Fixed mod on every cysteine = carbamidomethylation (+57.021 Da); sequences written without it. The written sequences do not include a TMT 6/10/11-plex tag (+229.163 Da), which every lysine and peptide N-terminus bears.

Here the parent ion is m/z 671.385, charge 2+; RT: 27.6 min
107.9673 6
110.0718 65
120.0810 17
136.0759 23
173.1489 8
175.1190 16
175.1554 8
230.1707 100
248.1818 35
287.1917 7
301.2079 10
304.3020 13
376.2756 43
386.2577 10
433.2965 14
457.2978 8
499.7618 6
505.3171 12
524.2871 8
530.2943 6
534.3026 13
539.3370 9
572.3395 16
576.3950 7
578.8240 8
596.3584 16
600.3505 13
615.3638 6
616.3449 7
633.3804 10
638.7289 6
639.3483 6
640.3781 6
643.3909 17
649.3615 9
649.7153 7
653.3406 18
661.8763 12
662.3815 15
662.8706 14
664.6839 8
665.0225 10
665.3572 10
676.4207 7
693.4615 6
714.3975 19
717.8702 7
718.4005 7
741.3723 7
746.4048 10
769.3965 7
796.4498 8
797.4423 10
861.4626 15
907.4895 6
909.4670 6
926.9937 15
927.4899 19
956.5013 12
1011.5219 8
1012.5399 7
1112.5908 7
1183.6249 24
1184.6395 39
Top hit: GVCTVYGK 0.98
Modified residues: only the fixed ones
Molecular formula: C54[13C]8H102N12[15N]2O16S
Backbone bonds with an ion: 5 of 7
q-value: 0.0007
Protein match: F-actin-capping protein subunit alpha-2 (Capza2, Q3T1K5)
Taxon: Rattus norvegicus
Measured neutral mass: 1340.755 Da
Peptide ends: one end was not made by the enzyme
Fragment ions: immonium Y at 136.0759; cleaved tag at 230.1707; b1 at 287.1917; y1 at 376.2756; b2 at 386.2577; y2 at 433.2965; y3 at 596.3584; p-18(2+) at 662.3815; p-17(2+) at 662.8706; b5 at 746.4048; b6 at 909.4670; y6 at 956.5013

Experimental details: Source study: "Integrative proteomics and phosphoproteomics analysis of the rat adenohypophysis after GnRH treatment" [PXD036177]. The sample derives from Rattus norvegicus. Experimental condition: material: adenohypophysis; multiplexed conditions: negative control and GnRH (gonadorelin) treated. Digested with trypsin. Recorded with HCD fragmentation (instrument: Q Exactive HF).